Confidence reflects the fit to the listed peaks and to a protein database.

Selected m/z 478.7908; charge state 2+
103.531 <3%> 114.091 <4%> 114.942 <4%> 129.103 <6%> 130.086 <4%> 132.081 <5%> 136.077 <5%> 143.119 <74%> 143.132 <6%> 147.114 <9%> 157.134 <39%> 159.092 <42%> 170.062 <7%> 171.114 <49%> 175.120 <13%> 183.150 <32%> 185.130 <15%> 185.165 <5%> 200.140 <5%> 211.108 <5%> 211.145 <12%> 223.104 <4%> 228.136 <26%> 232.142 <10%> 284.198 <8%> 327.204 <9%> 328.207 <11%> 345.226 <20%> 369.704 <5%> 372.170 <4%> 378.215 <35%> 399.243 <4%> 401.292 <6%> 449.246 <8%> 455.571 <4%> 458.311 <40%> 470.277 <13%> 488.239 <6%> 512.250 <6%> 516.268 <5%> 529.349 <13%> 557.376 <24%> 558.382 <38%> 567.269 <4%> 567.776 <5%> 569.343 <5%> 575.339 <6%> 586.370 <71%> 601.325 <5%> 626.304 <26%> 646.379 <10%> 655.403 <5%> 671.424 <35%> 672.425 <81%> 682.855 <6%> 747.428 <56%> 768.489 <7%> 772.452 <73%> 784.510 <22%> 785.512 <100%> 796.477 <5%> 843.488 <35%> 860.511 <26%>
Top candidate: LAWGQILR
P(correct): 0.99
Modified residues: none; Chemical formula: C45H73N13O10; Intensity explained: 30%; Bonds covered: 6 of 7; Source protein: DUF3883 domain-containing protein (GFC01_12355, A0A6N7ISX4); Residues: 50-57; Neutral mass: 955.567 Da; Order not fixed by the main ion series: none
Fragment assignments: 772.45: y6 | 586.37: y5 | 159.09: immonium W | 157.13: a2 | 843.49: y7 | 378.22: y6-NH3(2+) | 185.13: b2 | 470.28: prec-NH3(2+) | 529.35: y4 | 175.12: y1 | 401.29: y3 | 569.34: y5-NH3 | 372.17: internal-WGQ

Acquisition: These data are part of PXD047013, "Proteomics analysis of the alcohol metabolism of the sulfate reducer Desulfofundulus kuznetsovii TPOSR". Sampled organism(s): Desulfofundulus sp. TPOSR. Experimental condition: strain: TPOSR (DSM 110707); genome: GCF_011393055.1; material: cells; treatment: lactate (20 mM) as electron donor; time: mid-exponential phase. Digestion: trypsin. Acquisition: HCD on Orbitrap Exploris 480.